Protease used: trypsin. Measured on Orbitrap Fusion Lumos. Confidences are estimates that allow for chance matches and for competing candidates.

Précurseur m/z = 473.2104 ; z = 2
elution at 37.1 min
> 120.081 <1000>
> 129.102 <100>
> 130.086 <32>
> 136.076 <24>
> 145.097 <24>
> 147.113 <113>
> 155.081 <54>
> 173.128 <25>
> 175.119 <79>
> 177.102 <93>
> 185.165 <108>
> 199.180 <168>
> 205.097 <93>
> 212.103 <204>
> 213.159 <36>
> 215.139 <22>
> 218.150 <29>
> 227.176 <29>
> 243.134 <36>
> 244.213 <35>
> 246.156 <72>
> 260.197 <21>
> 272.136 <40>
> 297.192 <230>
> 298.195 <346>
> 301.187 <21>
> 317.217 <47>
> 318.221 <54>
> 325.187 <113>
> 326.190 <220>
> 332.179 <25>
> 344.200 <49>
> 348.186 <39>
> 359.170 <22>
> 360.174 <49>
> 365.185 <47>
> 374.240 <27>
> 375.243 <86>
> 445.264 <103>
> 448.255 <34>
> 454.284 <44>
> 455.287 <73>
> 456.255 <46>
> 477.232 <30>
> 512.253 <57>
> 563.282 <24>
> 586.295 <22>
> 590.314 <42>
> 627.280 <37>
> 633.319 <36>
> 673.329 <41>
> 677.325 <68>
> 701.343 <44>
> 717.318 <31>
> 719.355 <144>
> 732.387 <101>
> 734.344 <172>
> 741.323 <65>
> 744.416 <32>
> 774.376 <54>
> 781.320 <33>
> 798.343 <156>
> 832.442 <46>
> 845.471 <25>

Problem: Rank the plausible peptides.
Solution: FGNDFM(+15.99)AK - 99%

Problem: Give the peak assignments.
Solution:
  120.08 imm. F
  734.34 y7-CH4SO
  798.34 y7
  147.11 y1
  129.10 y1-H2O
  205.10 b2
  177.10 a2
  677.33 y6-CH4SO
  741.32 y6
  512.25 y4
  365.19 y3
  627.28 y5
  448.26 y4-CH4SO
  781.32 y7-NH3
  130.09 y1-NH3
  218.15 y2
  563.28 y5-CH4SO
  301.19 y3-CH4SO

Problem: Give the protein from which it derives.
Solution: EH-domain containing protein, putative (EHI_152680, C4LSV2), residues 126 to 133; it is shared, with other genes numbering 1.

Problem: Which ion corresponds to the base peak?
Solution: It is imm. F at m/z 120.081: the immonium ion of phenylalanine.

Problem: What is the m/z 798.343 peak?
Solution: mz=798.343; ion=y7; description=the last 7 residues (GNDFMAK), charge 1+